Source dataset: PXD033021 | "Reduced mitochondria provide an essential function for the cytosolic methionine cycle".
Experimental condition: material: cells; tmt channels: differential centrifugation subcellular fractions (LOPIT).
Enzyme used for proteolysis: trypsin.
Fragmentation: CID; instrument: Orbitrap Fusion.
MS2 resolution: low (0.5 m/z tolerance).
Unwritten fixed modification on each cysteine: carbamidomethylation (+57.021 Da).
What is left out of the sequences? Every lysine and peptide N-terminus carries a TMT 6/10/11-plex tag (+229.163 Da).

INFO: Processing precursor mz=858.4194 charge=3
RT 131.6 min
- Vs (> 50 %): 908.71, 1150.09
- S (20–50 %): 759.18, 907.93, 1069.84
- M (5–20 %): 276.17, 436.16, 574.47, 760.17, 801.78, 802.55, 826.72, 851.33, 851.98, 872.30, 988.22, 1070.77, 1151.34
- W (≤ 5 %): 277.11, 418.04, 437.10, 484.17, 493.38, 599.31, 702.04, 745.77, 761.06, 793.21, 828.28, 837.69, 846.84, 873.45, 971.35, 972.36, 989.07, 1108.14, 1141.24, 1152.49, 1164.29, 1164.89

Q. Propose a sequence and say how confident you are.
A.
1. ALVEADRYPGTSLVICYCPC - 0.99

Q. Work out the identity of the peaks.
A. y_2 (276.17); y_3-18 (418.04); y_3 (436.16); y_3+i (437.10); b_8(2+) (574.47); y_4 (599.31); b_11(2+) (702.04); y_5 (759.18); y_5+i (760.17); b_13(2+) (801.78); y_6 (872.30); b_15(2+) (907.93); y_7 (971.35); y_7+i (972.36); b_16(2+) (988.22); b_17(2+) (1069.84)

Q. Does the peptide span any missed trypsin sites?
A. missed=1; after R7.